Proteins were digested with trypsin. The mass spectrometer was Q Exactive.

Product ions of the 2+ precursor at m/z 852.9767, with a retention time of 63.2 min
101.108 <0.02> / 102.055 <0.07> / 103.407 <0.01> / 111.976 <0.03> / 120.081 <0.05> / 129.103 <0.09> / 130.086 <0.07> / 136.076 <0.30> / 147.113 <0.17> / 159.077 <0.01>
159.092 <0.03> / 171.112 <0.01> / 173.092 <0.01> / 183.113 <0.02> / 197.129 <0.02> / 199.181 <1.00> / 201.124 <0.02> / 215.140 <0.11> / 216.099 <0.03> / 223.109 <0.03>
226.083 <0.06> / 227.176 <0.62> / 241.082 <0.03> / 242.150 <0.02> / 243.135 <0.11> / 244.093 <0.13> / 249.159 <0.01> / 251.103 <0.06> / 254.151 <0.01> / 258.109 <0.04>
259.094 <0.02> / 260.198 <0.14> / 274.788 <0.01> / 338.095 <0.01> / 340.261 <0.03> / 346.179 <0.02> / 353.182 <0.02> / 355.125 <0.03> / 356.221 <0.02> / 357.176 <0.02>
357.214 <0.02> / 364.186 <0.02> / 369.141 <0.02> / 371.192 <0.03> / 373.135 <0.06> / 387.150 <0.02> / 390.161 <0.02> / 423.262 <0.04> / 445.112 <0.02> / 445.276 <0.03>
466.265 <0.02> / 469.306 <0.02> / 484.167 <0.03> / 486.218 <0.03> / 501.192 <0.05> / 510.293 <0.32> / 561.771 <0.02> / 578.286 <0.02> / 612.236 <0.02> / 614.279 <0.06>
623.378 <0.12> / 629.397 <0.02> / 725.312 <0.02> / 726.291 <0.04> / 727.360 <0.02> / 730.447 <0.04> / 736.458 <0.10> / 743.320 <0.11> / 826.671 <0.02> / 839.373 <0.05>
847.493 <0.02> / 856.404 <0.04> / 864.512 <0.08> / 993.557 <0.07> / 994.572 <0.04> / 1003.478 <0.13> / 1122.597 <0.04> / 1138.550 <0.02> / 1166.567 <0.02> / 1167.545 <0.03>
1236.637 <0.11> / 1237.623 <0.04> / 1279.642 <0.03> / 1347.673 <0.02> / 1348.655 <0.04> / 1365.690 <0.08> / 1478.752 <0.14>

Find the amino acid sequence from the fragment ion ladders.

Given a precursor m/z of 852.9767 and a charge of 2+, the neutral mass equals 1703.939 Da.

The y ladder begins at 19.018 (water plus a proton) and is read from the C-terminus:
y1 147.113: +128.095 = K
y2 260.198: +113.085 = L/I
y3 423.262: +163.064 = Y
y4 510.293: +87.031 = S
y5 623.378: +113.085 = L/I
y6 736.458: +113.080 = L/I
y7 864.512: +128.054 = Q
y8 993.557: +129.045 = E
y9 1122.597: +129.040 = E
y10 1236.637: +114.040 = N
y11 1365.690: +129.053 = E
Final y -> MH+: 339.26 = an unresolved gap

The b ladder begins at 1.007 (a proton) and is read from the N-terminus:
b2 227.176: +226.169 = possibly L/I + L/I
b3 340.261: +113.085 = L/I
b4 469.306: +129.045 = E

Sequence with mass gaps: [gap 226.169]LENEEQLLSYLK. L is written for L/I.

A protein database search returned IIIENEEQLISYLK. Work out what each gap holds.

226.169 Da is II, whose residues add up to 226.168.
Whole peptide: calculated 1703.935 Da, measured 1703.939.

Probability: 99%
Fragment ions: immonium K (101.108), immonium E (102.055), y1-H2O (129.103), y1-NH3 (130.086), immonium Y (136.076), y1 (147.113), internal IS-H2O (183.113), a2 (199.181), internal IS (201.124), internal IE-CO (215.140), internal EN-CO (216.099), internal SY-CO (223.109), internal EN-H2O (226.083), b2 (227.176), internal EE-H2O (241.082), internal QL (242.150), internal IE (243.135), internal EN (244.093), internal SY (251.103), internal EQ (258.109), internal EE (259.094), y2 (260.198), b3 (340.261), internal ISY-H2O (346.179), internal EQL-H2O (353.182), internal ENE-H2O (355.125), internal IIE (356.221), internal IEN (357.176), internal ISY (364.186), internal EEQ-H2O (369.141), internal EQL (371.192), internal ENE (373.135), internal EEQ (387.150), y3 (423.262), b4 (469.306), internal IENE (486.218), internal NEEQ (501.192), y4 (510.293), y5 (623.378), y6 (736.458), y7-NH3 (847.493), y7 (864.512), y8 (993.557), y9 (1122.597), y10 (1236.637), y11-H2O (1347.673), y11-NH3 (1348.655), y11 (1365.690), y12 (1478.752)